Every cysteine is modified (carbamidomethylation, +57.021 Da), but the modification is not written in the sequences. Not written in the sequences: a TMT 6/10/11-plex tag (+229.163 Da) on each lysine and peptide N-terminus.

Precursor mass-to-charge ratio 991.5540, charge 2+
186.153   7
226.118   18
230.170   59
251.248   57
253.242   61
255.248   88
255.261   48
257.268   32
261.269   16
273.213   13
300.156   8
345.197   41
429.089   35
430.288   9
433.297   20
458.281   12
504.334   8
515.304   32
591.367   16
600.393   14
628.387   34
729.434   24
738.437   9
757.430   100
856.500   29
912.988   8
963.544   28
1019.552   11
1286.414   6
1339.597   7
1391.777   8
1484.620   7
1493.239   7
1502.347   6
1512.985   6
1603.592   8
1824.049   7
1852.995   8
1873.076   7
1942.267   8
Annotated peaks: 433.297 (y2), 504.334 (y3), 591.367 (y4), 738.437 (y5), 963.544 (y7), 345.197 (b1), 458.281 (b2), 515.304 (b3), 628.387 (b4), 757.430 (b5), 856.500 (b6), 1019.552 (b7), 430.288 (a2), 600.393 (a4), 729.434 (a5), 300.156 (int(GLE)), 230.170 (cleaved tag)
Proposed sequence: DLGLEVYPQFSAGK
Est. probability: 99%
Alternatives: none close
Mods: only the fixed ones; Formula: C86[13C]8H146N18[15N]2O26; Theoretical neutral mass: 1981.0926 Da; Error: +0.4 ppm; Explained intensity: 49%; Cleavages seen: 11 of 13; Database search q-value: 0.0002; Protein match: Amine oxidase (A0A3Q2EA73); Position in protein: 80-93; Taxon: Cyprinodon variegatus; Neutral mass: 1981.093 Da

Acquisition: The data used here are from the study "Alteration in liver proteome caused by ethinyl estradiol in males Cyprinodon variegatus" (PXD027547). The sample material stems from Cyprinodon variegatus. The study asks how the synthetic estrogen ethinyl estradiol changes the liver proteome of adult male sheepshead minnow. Fish were exposed to 100 ng/L ethinyl estradiol or a DMSO solvent control for 7 days. Five pools per treatment, each of three fish, were labelled in one TMT10-plex set and split into 8 fractions. The sample: run type: fraction series; material: liver; sex: male; TMT mix: 5 ethinyl estradiol 100 ng/L pools and 5 solvent control (DMSO) pools; time: 7 days exposure. Protease used: trypsin. The measurements were made on LTQ Orbitrap Elite.